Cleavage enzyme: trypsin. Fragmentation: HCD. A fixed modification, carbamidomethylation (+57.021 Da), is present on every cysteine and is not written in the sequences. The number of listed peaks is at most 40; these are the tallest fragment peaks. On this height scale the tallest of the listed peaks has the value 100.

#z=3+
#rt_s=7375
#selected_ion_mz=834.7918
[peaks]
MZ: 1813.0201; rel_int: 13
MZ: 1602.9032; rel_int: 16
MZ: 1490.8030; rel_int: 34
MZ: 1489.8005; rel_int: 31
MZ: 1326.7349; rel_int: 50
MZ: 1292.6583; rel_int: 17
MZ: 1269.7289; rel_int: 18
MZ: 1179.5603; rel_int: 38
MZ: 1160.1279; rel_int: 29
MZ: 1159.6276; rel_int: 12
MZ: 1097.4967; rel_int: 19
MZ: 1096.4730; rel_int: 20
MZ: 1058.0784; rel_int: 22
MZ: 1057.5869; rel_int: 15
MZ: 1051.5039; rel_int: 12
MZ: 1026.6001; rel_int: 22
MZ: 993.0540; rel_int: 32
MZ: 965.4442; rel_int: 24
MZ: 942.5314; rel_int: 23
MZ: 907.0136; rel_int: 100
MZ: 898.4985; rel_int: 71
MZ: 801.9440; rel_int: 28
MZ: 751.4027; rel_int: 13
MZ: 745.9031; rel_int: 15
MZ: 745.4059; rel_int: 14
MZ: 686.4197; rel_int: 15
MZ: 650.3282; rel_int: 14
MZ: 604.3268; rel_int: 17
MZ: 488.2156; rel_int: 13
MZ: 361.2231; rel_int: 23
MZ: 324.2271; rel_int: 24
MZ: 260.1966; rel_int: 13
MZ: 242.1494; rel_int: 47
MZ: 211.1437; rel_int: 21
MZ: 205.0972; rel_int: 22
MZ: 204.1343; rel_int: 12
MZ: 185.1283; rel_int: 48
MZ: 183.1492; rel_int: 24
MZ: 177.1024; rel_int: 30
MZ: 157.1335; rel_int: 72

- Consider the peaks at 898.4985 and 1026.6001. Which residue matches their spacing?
  Observed 128.1016, residue mass 128.0950, matched to lysine (K).

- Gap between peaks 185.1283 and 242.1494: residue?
  Between the peaks lies a gap of 57.0211, matching glycine (G), for which the residue mass is 57.0215.

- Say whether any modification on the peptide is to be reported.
  None.

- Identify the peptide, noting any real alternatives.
  ALGFETAPILYGGSVKPDNAAGLIK (very strong)

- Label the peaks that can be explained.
  157.13 a2; 177.10 int(GF-CO); 183.15 int(PI-CO); 185.13 b2; 205.10 int(GF); 211.14 int(PI); 242.15 b3; 260.20 y2; 324.23 int(PIL); 686.42 y7; 745.41 y15++; 745.90 y15++ isotope; 801.94 y16++; 898.50 y9; 907.01 y18++; 942.53 y19++; 993.05 y20++; 1026.60 y10; 1057.59 y21++; 1159.63 y23++; 1160.13 y23++ isotope; 1326.73 y14; 1489.80 y15; 1490.80 y15 isotope; 1813.02 y18
Likely interfering peptide: GHLDNISNNMLLGADNAFTGEIGK, 3+, precursor 834.41. Ions: 204.13 y2; 604.33 y6; 650.33 b6; 751.40 y7; 965.44 b9; 1051.50 y10; 1179.56 y12